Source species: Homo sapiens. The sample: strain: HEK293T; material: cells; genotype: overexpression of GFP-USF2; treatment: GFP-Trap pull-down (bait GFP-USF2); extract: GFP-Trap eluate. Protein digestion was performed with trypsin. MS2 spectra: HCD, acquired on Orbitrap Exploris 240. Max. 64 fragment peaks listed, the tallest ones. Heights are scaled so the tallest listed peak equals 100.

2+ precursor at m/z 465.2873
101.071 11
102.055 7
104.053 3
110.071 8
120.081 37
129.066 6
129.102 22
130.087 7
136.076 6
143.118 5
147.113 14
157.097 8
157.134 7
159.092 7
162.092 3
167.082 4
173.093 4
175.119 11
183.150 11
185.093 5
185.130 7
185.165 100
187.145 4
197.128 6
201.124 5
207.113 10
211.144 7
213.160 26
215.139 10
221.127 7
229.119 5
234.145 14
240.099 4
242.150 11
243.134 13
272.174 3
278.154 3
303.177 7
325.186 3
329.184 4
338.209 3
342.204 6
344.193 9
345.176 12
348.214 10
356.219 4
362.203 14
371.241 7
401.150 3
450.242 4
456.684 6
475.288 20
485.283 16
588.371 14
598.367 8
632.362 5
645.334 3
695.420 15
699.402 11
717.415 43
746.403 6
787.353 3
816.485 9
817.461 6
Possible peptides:
1) LVEILQSK - 99%
Mods: none
Monoisotopic mass: 928.5593 Da
Precursor mass error: +0.8 ppm
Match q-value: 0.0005
Protein match: Unconventional myosin-Ic (MYO1C, O00159)
Protein positions: 611-618
Protein's organism: Homo sapiens
Neutral mass: 928.560 Da
Specificity: one end was not made by the enzyme
Order not fixed by the main ion series: none
Fragment matches:
185.165 a2
717.415 y6
213.160 b2
129.102 y1-H2O
475.288 y4
234.145 y2
362.203 y3
147.113 y1
588.371 y5
243.134 int. EI
345.176 y3-NH3
101.071 immonium Q
699.402 y6-H2O
242.150 int. LQ
215.139 int. EI-CO
816.485 y7
344.193 y3-H2O
102.055 immonium E
130.087 y1-NH3
342.204 b3
229.119 int. VE
201.124 int. VE-CO
356.219 int. EIL
329.184 int. LQS
338.209 int. EIL-H2O